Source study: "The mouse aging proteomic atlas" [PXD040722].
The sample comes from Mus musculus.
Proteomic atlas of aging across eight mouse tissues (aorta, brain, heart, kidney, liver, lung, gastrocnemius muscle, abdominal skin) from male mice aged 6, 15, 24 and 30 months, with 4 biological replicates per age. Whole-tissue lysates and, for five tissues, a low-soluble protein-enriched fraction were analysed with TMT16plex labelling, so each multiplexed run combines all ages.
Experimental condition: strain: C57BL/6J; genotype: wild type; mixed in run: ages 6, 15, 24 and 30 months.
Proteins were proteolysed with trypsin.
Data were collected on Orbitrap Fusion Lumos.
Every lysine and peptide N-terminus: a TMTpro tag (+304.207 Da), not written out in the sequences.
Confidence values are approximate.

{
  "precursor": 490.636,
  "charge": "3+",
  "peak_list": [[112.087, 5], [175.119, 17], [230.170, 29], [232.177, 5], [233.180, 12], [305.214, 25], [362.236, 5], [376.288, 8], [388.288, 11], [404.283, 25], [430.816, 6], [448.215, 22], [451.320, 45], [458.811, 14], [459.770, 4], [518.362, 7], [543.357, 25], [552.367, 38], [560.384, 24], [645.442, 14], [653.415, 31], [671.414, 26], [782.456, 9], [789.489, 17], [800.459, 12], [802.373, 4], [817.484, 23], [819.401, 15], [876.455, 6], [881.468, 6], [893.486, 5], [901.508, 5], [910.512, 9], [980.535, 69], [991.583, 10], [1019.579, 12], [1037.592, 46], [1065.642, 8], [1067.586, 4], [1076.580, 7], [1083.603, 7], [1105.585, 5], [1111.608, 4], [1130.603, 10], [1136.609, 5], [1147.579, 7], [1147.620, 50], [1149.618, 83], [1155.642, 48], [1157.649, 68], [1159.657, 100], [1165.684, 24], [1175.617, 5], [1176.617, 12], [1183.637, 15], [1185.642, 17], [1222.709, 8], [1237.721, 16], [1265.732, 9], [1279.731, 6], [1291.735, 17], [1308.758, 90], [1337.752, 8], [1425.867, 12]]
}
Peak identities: 451.320 [y1], 552.367 [y2], 653.415 [y3], 782.456 [y4], 910.512 [y5], 404.283 [b1], 560.384 [b2], 817.484 [b4], 459.770 [b5++], 1019.579 [b6], 893.486 [y5-NH3], 543.357 [b2-NH3], 671.414 [b3-NH3], 800.459 [b4-NH3], 901.508 [b5-NH3], 376.288 [a1], 789.489 [a4], 991.583 [a6], 112.087 [R-NH3 immonium], 305.214 [whole tag]
Plausible peptides:
1. VRQETTK - high
Mods: only the fixed ones
Molecular formula: C51[13C]14H114N14[15N]4O19
Calculated monoisotopic mass: 1468.8859 Da
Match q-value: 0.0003
Precursor neutral mass: 1468.886 Da
Order taken from the database: none